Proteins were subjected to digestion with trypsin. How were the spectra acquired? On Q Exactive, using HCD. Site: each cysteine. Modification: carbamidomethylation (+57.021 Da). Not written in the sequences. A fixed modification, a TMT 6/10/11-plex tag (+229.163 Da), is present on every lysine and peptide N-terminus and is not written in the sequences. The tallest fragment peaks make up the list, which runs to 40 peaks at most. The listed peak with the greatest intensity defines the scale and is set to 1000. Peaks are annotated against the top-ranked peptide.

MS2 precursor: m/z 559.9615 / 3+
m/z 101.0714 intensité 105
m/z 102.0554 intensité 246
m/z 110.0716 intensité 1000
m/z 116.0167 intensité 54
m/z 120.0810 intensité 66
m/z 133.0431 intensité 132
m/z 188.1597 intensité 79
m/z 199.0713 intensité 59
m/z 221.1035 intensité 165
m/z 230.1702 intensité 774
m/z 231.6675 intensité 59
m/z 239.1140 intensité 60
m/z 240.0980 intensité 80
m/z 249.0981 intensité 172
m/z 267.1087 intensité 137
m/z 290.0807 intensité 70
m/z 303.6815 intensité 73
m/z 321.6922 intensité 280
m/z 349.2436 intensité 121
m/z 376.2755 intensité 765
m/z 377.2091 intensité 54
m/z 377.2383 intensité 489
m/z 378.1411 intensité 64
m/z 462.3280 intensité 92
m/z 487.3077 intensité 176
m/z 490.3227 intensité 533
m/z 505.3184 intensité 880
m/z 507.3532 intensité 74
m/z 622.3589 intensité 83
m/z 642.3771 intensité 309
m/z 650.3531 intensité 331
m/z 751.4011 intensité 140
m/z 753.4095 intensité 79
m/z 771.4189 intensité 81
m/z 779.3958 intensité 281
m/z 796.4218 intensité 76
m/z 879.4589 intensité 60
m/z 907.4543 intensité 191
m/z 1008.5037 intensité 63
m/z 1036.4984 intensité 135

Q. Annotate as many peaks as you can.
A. imm. Q 101.0714; imm. E 102.0554; imm. H 110.0716; imm. F 120.0810; imm. C(cam) 133.0431; intact tag 230.1702; EH-CO internal 239.1140; EH-H2O internal 249.0981; EH internal 267.1087; CE internal 290.0807; y3^2 321.6922; a1 349.2436; y1 376.2755; y4-H2O^2 377.2091; b1 377.2383; a2 462.3280; y2-H2O 487.3077; b2 490.3227; y2 505.3184; a3 622.3589; y3 642.3771; b3 650.3531; a4 751.4011; y4-H2O 753.4095; y4 771.4189; b4 779.3958; a5 879.4589; b5 907.4543; a6 1008.5037; b6 1036.4984

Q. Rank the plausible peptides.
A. FICEQEHEK (prob. 99%)

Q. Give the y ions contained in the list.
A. y1, y2, y3 and y4.

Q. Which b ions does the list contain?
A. b1, b2, b3, b4, b5 and b6.

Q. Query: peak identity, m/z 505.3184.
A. The ion y2 accounts for m/z 505.3184: the last 2 residues (EK), charge 1+.

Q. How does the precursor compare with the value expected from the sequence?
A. theoretical_mz=559.9605; error=+1.7 ppm.